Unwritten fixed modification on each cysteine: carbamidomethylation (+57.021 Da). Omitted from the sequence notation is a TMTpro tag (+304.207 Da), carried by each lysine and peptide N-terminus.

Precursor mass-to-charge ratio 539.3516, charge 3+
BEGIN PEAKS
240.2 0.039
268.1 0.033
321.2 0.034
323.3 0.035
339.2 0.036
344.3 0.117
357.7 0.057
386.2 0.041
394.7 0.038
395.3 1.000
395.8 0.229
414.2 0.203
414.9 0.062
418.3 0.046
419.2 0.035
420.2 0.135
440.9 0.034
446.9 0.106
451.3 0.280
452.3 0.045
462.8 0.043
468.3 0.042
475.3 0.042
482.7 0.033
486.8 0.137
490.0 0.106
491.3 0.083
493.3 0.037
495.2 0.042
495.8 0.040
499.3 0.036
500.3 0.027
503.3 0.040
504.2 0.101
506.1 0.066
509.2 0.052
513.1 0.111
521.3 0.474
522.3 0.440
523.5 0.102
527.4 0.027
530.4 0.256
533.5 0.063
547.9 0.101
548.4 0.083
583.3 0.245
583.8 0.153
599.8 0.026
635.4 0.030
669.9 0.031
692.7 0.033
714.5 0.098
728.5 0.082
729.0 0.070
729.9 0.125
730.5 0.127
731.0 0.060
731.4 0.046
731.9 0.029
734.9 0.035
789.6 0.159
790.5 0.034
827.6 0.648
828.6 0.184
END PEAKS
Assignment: AVPAAIPGIAK (prob. 0.99)
Calculated mass: 1615.0318 Da | Precursor mass error: +0.7 ppm | Intensity explained: 51% | Bond coverage: 7 of 10 | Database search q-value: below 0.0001 | Source protein: FAD-dependent oxidoreductase (KY5_5986c, A0A291QHP9) | Protein's organism: Streptomyces formicae | Order taken from the database: A1-V2, P3-A5
What each peak is: 357.7: b5++, 395.3: y5++, 414.2: b6++, 451.3: y1, 452.3: y1 13C, 462.8: b7++, 475.3: b2, 491.3: b8++, 522.3: y2, 523.5: y2 13C, 547.9: b9++, 583.3: b10++, 635.4: y3, 714.5: b5, 789.6: y5, 790.5: y5 13C, 827.6: b6, 828.6: b6 13C

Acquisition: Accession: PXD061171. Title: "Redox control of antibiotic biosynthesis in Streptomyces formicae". Sample organism: Streptomyces formicae. Conditions of this sample: material: whole-cell biomass; medium: SFM agar; time: 5 days growth. Proteins were subjected to digestion with trypsin. Fragmentation by CID; spectra measured on Orbitrap Eclipse. MS2 resolution: low (0.5 m/z tolerance).